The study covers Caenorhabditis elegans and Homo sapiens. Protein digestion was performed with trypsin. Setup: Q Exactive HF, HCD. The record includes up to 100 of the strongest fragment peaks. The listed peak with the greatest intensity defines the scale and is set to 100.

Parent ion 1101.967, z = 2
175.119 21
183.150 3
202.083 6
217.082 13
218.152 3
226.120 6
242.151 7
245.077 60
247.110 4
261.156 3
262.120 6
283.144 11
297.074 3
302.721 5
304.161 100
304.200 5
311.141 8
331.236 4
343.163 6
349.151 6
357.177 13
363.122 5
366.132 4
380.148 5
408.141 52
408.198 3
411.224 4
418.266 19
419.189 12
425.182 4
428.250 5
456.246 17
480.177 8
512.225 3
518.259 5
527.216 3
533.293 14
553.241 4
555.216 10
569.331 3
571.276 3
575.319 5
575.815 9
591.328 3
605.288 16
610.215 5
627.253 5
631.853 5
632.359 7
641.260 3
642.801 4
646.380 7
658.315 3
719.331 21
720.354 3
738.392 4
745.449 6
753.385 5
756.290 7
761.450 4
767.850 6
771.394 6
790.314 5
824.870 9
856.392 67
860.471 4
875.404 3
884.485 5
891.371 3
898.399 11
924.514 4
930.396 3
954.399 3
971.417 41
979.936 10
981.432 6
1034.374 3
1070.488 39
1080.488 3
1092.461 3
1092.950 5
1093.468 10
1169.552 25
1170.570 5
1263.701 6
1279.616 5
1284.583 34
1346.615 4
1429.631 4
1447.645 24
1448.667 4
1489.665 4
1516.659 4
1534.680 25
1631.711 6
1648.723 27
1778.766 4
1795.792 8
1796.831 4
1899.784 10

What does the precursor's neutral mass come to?
The value is 2201.919 Da, the product of (m/z − 1.00728) and 2.

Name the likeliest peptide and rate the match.
DEYFNSYDVVDHNSVDER
Conf.: 0.99
Runners-up: none

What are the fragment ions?
304.161 [y2], 856.392 [y7], 245.077 [b2], 408.141 [b3], 971.417 [y8], 1070.488 [y9], 1284.583 [y11], 1648.723 [y14], 1534.680 [y13], 1169.552 [y10], 1447.645 [y12], 175.119 [y1], 719.331 [y6], 605.288 [y5], 217.082 [a2], 419.189 [y3], 283.144 [internal-YF-CO], 898.399 [y15++], 555.216 [b4], 979.936 [y16++], 1899.784 [b16], 824.870 [y14++], 1795.792 [y15], 311.141 [internal-YF], 756.290 [b6], 1631.711 [y14-NH3], 767.850 [y13++], 349.151 [internal-FNS], 262.120 [internal-FN], 202.083 [internal-NS], 380.148 [a3], 518.259 [y4], 1092.950 [precursor-H2O++], 425.182 [internal-YFN], 642.801 [y11++], 366.132 [internal-SYD], 1516.659 [y13-H2O], 1429.631 [y12-H2O], 1778.766 [y15-NH3], 954.399 [y8-NH3], 527.216 [a4], 1034.374 [b8]